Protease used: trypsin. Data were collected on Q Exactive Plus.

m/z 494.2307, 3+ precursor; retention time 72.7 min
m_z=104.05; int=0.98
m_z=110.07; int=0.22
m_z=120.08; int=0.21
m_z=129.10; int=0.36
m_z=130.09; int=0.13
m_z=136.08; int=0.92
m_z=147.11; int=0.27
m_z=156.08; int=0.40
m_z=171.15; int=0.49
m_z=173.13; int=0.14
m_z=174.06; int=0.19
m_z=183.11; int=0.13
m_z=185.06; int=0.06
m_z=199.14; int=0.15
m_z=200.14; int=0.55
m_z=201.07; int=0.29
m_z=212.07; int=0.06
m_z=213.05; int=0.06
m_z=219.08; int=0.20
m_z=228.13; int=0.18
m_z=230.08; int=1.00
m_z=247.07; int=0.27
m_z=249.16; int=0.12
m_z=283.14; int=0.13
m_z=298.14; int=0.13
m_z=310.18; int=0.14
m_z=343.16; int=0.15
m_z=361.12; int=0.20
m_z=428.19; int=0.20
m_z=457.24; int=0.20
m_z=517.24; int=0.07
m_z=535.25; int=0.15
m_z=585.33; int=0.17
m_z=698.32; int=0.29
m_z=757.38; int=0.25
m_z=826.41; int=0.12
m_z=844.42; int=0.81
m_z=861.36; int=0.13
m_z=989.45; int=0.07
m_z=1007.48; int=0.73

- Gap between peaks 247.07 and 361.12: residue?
  The match is asparagine (N): gap 114.05, residue mass 114.04.

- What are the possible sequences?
  MDNIYSGDKFYK (99%)

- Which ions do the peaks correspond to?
  147.11: y1 +K, 310.18: y2 +Y, 457.24: y3 +F, 585.33: y4 +K, 757.38: y6 +GD, 844.42: y7 +S, 1007.48: y8 +Y, 247.07: b2 +MD, 361.12: b3 +N, 129.10: y1-H2O, 130.09: y1-NH3, 826.41: y7-H2O, 219.08: a2, 200.14: int. NI-CO, 228.13: int. NI, 230.08: int. DN, 343.16: int. DNI, 104.05: immonium M, 120.08: immonium F, 136.08: immonium Y

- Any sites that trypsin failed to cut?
  Yes, 1; the enzyme did not cut after K9.

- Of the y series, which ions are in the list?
  y1, y2, y3, y4, y6, y7 and y8.